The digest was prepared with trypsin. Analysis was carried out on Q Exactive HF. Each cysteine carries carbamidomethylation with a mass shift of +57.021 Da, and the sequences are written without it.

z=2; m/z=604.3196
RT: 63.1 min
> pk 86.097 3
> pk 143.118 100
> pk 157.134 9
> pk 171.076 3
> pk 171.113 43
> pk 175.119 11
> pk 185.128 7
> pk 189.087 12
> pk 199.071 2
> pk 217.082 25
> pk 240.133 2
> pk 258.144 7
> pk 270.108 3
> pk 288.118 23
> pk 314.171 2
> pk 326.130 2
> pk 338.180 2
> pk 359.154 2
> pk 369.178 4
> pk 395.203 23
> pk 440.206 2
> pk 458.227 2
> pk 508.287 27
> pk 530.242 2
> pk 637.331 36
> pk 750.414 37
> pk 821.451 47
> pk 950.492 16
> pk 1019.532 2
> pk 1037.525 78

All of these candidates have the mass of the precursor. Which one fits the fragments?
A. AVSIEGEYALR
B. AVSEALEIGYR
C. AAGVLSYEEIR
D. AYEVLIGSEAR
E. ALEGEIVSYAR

Choice B, AVSEALEIGYR.

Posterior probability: 99%
Peaks accounted for:
mz,ion
86.10,immonium L/I
143.12,a2
157.13,int AL-CO
171.11,b2
175.12,y1
185.13,int AL
189.09,int SE-CO
199.07,int SE-H2O
217.08,int SE
240.13,b3-H2O
258.14,b3
270.11,int SEA-H2O
288.12,int SEA
314.17,int EAL
338.18,y2
369.18,b4-H2O
395.20,y3
458.23,b5
508.29,y4
637.33,y5
750.41,y6
821.45,y7
950.49,y8
1037.53,y9